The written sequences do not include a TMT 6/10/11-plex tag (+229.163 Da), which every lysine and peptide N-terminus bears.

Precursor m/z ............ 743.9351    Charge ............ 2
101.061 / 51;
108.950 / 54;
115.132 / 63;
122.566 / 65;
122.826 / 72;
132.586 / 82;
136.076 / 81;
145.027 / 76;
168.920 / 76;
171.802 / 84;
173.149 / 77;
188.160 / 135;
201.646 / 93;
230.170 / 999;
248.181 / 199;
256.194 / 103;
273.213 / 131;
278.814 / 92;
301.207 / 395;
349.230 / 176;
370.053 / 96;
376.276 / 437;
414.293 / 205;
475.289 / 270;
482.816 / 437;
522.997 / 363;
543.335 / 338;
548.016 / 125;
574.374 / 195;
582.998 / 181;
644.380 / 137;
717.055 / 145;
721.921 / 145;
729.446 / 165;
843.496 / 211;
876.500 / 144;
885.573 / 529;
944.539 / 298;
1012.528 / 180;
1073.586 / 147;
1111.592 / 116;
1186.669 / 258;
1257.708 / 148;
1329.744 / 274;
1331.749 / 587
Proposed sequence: ALETNTH[Oxidation]VK
Posterior probability: 75%
Fragment annotation: 230.170 cleaved tag, 273.213 a1, 301.207 b1, 376.276 y1, 414.293 b2, 543.335 b3, 644.380 b4, 729.446 y4, 843.496 y5, 944.539 y6, 1012.528 b7, 1073.586 y7, 1111.592 b8, 1186.669 y8

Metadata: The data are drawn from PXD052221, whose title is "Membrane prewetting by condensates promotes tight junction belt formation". Sample from Canis lupus familiaris. Sample details: strain: MDCK-II. Cleavage enzyme: trypsin. Which instrument? Orbitrap Fusion Lumos.